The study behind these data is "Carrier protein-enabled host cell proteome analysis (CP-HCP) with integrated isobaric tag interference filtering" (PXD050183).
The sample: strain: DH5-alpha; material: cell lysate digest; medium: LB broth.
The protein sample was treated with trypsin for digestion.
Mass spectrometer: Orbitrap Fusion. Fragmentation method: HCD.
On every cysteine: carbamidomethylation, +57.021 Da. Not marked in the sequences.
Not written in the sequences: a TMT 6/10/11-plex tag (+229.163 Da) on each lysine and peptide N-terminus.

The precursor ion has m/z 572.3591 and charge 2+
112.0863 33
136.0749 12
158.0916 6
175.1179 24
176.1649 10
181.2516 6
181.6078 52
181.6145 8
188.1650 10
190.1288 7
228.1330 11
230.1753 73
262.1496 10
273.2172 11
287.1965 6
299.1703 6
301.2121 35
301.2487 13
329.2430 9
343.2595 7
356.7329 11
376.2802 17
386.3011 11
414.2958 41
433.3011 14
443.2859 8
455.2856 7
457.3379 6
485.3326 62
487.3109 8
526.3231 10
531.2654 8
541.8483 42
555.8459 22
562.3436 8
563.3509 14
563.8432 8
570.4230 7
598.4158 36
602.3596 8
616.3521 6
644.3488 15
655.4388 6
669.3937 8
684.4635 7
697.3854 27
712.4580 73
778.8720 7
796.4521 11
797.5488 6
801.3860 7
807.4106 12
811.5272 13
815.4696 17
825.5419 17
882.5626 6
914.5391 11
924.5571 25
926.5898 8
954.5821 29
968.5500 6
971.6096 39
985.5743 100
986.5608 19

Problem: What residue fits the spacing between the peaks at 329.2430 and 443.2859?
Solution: The spacing comes out at 114.0429. That corresponds to asparagine (N), residue mass 114.0429.

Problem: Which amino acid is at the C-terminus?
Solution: R, that is, arginine.

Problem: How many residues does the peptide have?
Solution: 9 residues.

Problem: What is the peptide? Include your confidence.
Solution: VNVLGVASR [0.99]

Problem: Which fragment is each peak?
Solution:
712.4580: b(5)
112.0863: imm. R-NH3
175.1179: y(1)
815.4696: y(8)
563.3509: precursor-H2O(2+)
301.2487: a(1)
811.5272: b(6)
262.1496: y(2)
329.2430: b(1)
563.8432: precursor-NH3(2+)
443.2859: b(2)
602.3596: y(6)
684.4635: a(5)
882.5626: b(7)
655.4388: b(4)
158.0916: y(1)-NH3

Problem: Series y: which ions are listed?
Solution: y1, y2, y6 and y8.

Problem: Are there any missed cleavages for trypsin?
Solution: No missed cleavages.

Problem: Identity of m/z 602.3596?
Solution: Peak m/z 602.3596 -> y(6): the last 6 residues (LGVASR), charge 1+.

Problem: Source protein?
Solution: GTP pyrophosphokinase (relA, P0AG22), residues 692 to 700.